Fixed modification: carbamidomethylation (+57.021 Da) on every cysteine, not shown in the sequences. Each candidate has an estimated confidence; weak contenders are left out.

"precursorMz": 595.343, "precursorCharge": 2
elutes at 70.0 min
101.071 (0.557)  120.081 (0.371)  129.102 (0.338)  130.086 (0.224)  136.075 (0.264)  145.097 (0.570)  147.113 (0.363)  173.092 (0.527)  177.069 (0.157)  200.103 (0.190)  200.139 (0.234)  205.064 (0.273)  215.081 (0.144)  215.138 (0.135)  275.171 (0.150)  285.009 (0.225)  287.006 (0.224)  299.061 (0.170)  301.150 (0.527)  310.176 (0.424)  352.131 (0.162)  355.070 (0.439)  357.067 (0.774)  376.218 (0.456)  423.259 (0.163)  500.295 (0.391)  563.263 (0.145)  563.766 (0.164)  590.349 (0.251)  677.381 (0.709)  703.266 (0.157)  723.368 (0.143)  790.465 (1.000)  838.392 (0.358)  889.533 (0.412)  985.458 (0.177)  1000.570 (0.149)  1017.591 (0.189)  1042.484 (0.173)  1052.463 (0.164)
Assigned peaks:
147.113 → y1+ +K
275.171 → y2+ +Q
376.218 → y3+ +T
590.349 → y5+ +TI
677.381 → y6+ +S
790.465 → y7+ +L
889.533 → y8+ +V
1017.591 → y9+ +Q
173.092 → b2+ +TA
301.150 → b3+ +Q
129.102 → y1-H2O+
130.086 → y1-NH3+
1000.570 → y9-NH3+
500.295 → y9-H2O++
145.097 → a2+
200.103 → AQ internal
215.138 → TI internal
101.071 → Imm-Q
What it could be:
  TAQVLSTITQK [99%]
Modifications: none | Monoisotopic mass: 1188.6714 Da | Bonds covered: 8 of 10 | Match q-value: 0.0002 | Source protein: Periplasmic protein (NAMH_0476, B9L8D6) | Location: 236-246 | Observed mass: 1188.671 Da | Residues the ladder does not order: T1-A2, T7-I8
Apparently also in the isolation window: M[Oxidation]GFDDNALYK (2+, m/z 595.26): b2+ 205.064, y2+ 310.176, b3+ 352.131, y3+ 423.259, y6+ 723.368, y7+ 838.392, y8+ 985.458, y9+ 1042.484

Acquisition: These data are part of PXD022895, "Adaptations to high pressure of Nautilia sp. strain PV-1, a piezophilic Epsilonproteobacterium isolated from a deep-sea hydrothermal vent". Origin (species): Nautilia sp. PV-1. Cleaved with trypsin. Data acquired on Q Exactive HF.